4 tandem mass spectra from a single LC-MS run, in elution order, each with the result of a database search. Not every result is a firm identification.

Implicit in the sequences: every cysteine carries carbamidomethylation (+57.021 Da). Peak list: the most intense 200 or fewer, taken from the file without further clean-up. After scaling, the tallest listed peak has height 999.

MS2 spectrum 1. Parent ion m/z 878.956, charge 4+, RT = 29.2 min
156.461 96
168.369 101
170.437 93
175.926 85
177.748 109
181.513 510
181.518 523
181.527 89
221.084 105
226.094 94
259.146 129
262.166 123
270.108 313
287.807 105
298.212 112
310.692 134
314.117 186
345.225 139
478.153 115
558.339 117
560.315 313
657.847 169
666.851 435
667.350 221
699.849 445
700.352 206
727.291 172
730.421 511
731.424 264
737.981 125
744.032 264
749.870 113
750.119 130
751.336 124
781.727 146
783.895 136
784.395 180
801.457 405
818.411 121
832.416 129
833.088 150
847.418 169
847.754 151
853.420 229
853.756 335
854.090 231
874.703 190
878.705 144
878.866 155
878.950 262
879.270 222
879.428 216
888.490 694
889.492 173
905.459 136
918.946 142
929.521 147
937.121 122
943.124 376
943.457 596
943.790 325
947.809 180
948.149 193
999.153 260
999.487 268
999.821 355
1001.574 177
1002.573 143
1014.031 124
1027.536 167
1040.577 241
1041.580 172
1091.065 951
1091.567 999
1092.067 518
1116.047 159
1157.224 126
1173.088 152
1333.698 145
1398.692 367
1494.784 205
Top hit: KSLPPPPPPEPVEEPKDAFQPSM(ox)LSAGLSQLGR [fairly high, 90%]
Bonds covered: 12 of 32 | Stretches of unproven order: K1-P5, P8-E10, P11-E14, P15-Q20, P21-M23, G27-L28, S29-Q30, L31-R33
Marked peaks: 345.225 [y3], 560.315 [y5], 730.421 [y7], 801.457 [y8], 888.490 [y9], 1001.574 [y10], 666.851 [y13(2+)], 1398.692 [y26(2+)], 262.166 [b5(2+)], 310.692 [b6(2+)], 1040.577 [b10], 1494.784 [b14], 1091.065 [b20(2+)], 657.847 [y13-18(2+)], 874.703 [parent-17(4+)], 667.350 [y13(2+) 13C], 731.424 [y7 13C], 889.492 [y9 13C], 1002.573 [y10 13C], 1041.580 [b10 13C], 1091.567 [b20(2+) 13C], 1092.067 [b20(2+) 13C2]

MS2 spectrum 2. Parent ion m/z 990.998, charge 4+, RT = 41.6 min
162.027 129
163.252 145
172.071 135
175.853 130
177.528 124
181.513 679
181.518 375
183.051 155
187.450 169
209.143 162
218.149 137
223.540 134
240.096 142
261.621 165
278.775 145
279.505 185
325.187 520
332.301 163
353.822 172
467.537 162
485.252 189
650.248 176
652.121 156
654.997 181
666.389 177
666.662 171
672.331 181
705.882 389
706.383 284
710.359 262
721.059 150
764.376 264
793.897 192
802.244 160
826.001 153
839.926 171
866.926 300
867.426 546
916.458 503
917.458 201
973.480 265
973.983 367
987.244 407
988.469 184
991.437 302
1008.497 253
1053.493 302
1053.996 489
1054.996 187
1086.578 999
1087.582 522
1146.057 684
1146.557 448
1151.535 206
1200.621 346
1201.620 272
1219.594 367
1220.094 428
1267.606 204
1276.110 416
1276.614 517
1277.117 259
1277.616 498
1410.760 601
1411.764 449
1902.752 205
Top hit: RPPSQGVMIAAEAHSAEVNCIAFNPLNPNILATGSADK [low, 60%]
Marked peaks: 1086.578 [y11], 1200.621 [y12], 1410.760 [y14], 705.882 [y14(2+)], 866.926 [b17(2+)], 916.458 [b18(2+)], 973.480 [b19(2+)], 1053.493 [b20(2+)], 1276.110 [b24(2+)], 793.897 [b16-17(2+)], 1267.606 [b24-17(2+)], 325.187 [internal NPL], 706.383 [y14(2+) 13C], 867.426 [b17(2+) 13C], 973.983 [b19(2+) 13C], 1053.996 [b20(2+) 13C], 1087.582 [y11 13C], 1201.620 [y12 13C], 1276.614 [b24(2+) 13C], 1277.117 [b24(2+) 13C2], 1277.616 [b24(2+) 13C3], 1411.764 [y14 13C]

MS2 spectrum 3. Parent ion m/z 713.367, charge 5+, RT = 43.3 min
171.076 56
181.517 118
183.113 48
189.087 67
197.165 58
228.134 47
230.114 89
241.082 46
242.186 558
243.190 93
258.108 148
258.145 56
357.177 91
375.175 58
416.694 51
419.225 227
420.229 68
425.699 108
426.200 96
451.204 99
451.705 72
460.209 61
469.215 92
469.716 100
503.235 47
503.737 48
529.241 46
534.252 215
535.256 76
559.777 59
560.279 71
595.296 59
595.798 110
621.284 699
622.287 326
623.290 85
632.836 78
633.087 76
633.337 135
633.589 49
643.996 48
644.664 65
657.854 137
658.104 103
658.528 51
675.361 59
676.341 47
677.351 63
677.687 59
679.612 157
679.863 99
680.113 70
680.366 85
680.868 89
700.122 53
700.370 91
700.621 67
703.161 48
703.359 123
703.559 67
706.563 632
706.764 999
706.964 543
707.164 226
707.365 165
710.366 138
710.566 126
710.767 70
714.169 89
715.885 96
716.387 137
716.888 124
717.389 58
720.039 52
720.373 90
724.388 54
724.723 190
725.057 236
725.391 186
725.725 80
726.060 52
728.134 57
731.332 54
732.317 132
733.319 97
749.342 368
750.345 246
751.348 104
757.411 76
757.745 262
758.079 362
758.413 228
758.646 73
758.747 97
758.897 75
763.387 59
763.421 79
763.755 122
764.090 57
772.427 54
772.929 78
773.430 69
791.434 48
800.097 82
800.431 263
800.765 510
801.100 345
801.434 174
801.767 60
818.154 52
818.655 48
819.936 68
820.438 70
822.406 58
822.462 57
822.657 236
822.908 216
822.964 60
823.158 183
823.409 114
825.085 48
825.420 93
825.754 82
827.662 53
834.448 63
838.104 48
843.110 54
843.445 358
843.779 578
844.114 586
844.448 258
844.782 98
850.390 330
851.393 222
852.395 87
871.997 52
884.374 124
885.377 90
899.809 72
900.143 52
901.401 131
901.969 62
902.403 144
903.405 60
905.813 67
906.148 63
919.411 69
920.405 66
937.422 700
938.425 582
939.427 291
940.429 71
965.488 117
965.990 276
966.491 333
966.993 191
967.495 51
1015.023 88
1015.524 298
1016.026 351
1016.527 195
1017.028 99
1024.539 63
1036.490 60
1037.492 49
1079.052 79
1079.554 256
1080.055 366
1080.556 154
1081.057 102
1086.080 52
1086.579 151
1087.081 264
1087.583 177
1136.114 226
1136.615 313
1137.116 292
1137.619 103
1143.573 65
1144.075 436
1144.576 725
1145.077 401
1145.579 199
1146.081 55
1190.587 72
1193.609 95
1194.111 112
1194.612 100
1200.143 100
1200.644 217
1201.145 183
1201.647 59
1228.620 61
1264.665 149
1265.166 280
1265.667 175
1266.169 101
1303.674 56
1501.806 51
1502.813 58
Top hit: IKPGAIEAHAEELAIVVHYEVQEVSTQSDGSQK [fairly high, 90%]
Bonds covered: 13 of 32 | Stretches of unproven order: I1-K2, P3-A14, V16-E20, G30-K33
Marked peaks: 419.225 [y4], 534.252 [y5], 621.284 [y6], 749.342 [y7], 375.175 [y7(2+)], 850.390 [y8], 425.699 [y8(2+)], 937.422 [y9], 469.215 [y9(2+)], 1036.490 [y10], 242.186 [b2], 715.885 [b14(2+)], 772.427 [b15(2+)], 1086.080 [b20(2+)], 724.388 [b20(3+)], 757.411 [b21(3+)], 800.097 [b22(3+)], 843.110 [b23(3+)], 258.145 [y2-17], 731.332 [y7-18], 732.317 [y7-17], 416.694 [y8-18(2+)], 919.411 [y9-18], 460.209 [y9-18(2+)], 902.403 [y16-18(2+)], 707.365 [b14-17(2+)], 357.177 [internal EVQ], 529.241 [internal VHYE], 243.190 [b2 13C], 420.229 [y4 13C], 426.200 [y8(2+) 13C], 469.716 [y9(2+) 13C], 535.256 [y5 13C], 622.287 [y6 13C], 623.290 [y6 13C2], 716.387 [b14(2+) 13C], 716.888 [b14(2+) 13C2], 717.389 [b14(2+) 13C3], 733.319 [y7-17 13C], 750.345 [y7 13C], 751.348 [y7 13C2], 772.929 [b15(2+) 13C], 773.430 [b15(2+) 13C2], 851.393 [y8 13C], 852.395 [y8 13C2], 938.425 [y9 13C], 939.427 [y9 13C2], 940.429 [y9 13C3], 1037.492 [y10 13C]

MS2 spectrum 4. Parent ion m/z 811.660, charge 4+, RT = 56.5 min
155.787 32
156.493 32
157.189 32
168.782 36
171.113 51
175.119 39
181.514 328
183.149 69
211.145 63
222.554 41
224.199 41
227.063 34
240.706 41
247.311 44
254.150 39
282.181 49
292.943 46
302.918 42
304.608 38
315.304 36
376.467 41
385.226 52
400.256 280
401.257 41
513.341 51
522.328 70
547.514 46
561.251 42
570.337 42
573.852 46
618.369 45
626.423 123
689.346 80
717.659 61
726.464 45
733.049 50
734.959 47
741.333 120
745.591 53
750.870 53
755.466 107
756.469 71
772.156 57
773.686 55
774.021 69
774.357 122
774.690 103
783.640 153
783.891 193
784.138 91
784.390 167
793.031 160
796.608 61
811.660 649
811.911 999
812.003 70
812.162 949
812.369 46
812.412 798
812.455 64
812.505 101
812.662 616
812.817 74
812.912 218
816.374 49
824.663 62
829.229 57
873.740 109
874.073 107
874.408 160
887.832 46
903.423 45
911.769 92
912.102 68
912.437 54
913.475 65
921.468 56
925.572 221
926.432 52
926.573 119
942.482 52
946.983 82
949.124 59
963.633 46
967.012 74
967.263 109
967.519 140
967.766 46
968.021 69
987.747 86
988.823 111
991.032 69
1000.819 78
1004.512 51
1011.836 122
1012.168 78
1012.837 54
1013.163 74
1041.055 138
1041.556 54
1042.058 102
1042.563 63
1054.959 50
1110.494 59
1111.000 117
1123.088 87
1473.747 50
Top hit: LPAMEAAMNAYFTEHRDEAAVGLELLPGVK [fairly high, 90%]
Bonds covered: 10 of 29 | Stretches of unproven order: L1-P2, M4-Y11, T13-A20, G22-L23, P27-K30
Marked peaks: 400.256 [y4], 513.341 [y5], 626.423 [y6], 755.466 [y7], 925.572 [y9], 967.519 [y18(2+)], 1041.055 [y19(2+)], 1011.836 [y28(3+)], 211.145 [b2], 282.181 [b3], 1110.494 [b20(2+)], 773.686 [b21(3+)], 183.149 [a2], 811.660 [parent(4+)], 254.150 [internal PGV], 401.257 [y4 13C], 756.469 [y7 13C], 774.021 [b21(3+) 13C], 774.357 [b21(3+) 13C2], 774.690 [b21(3+) 13C3], 811.911 [parent(4+) 13C], 812.162 [parent(4+) 13C2], 812.412 [parent(4+) 13C3], 926.573 [y9 13C], 968.021 [y18(2+) 13C], 1012.168 [y28(3+) 13C], 1041.556 [y19(2+) 13C], 1042.058 [y19(2+) 13C2], 1042.563 [y19(2+) 13C3], 1111.000 [b20(2+) 13C]

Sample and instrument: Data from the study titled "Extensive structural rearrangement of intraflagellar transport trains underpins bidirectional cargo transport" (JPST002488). Origin (species): Chlamydomonas reinhardtii. Deciliated cilia cross-linked in situ with 1 mM DSSO, acetone precipitated, reduced, alkylated, digested with trypsin/LysC, C18 desalted, fractionated by Superdex 30 size exclusion chromatography; Orbitrap Eclipse LC-MS with FAIMS at several compensation voltages. Sample conditions: strain: CC-4422 (dhc1b-3, mt+); genotype: dhc1b-3 temperature-sensitive dynein-2 heavy chain mutant; material: cilia; treatment: 34 °C for 10 hours, in situ DSSO cross-linking; medium: Tris-acetate-phosphate (TAP); extract: DSSO cross-linked peptides, size exclusion chromatography fraction; fraction: SEC B2. Protein digestion was performed with trypsin. Measurements were performed with Orbitrap Eclipse as the instrument.